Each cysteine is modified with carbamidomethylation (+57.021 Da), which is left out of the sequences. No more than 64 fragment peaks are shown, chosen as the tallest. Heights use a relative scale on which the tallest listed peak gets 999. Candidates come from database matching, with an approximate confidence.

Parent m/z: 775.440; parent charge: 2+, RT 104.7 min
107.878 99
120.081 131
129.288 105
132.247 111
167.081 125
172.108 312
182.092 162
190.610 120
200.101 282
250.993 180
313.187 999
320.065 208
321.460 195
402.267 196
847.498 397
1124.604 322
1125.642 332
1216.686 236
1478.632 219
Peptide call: QALINYGLQFLAAK, probability 0.90
Modifications: none
Calculated mass: 1548.8664 Da
Share of listed intensity explained: 59%
Bonds covered: 5 of 13
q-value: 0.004
Protein: Serine--tRNA ligase, cytoplasmic (SES1, P07284)
Residues: 189-202
Organism: Saccharomyces cerevisiae
Precursor neutral mass: 1548.865 Da
Cleavage: one end was not made by the enzyme
Annotated peaks:
107.878 99 unknown
120.081 131 imm(F)
129.288 105 unknown
132.247 111 unknown
167.081 125 unknown
172.108 312 a2
182.092 162 b2-H2O
190.610 120 unknown
200.101 282 b2
250.993 180 unknown
313.187 999 b3
320.065 208 unknown
321.460 195 unknown
402.267 196 y4
847.498 397 y8
1124.604 322 y10
1125.642 332 unknown
1216.686 236 unknown
1478.632 219 unknown

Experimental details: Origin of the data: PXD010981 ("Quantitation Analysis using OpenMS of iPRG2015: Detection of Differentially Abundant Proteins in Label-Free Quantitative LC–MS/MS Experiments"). Source organism: Saccharomyces cerevisiae. The sample: strain: S288c (ATCC 204508); material: tryptic digest of whole cells with spiked-in protein digests; spike-in mixture: sample 1. Digested with trypsin. For these measurements the instrument was Q Exactive and fragmentation was done by HCD.